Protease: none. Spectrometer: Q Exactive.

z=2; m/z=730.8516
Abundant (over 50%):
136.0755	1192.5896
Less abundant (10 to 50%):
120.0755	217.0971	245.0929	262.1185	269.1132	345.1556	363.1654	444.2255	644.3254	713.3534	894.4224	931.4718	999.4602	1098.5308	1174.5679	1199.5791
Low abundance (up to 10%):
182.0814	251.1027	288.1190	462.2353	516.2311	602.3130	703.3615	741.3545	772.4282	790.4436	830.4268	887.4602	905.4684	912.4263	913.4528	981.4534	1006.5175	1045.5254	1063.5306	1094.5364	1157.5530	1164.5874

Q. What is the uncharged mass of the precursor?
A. By the relation M = (m/z − 1.00728) × 2, M is 1459.689 Da.

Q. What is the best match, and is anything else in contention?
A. FNTVSKLDTGEYS
Posterior probability: 99%
Close rivals: nothing close

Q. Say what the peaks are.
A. 136.08 = immonium Y; 1192.59 = b11; 269.11 = y2; 262.12 = b2; 999.46 = y9; 1199.58 = y11; 1174.57 = b11-18; 1098.53 = y10; 345.16 = b3-18; 363.17 = b3; 894.42 = y8-18; 245.09 = b2-17; 444.23 = b4-18; 912.43 = y8; 905.47 = b8; 790.44 = b7; 887.46 = b8-18; 981.45 = y9-18; 1045.53 = b10-18; 251.10 = y2-18; 772.43 = b7-18; 1063.53 = b10; 1164.59 = a11; 1006.52 = b9; 462.24 = b4; 288.12 = int(TGE)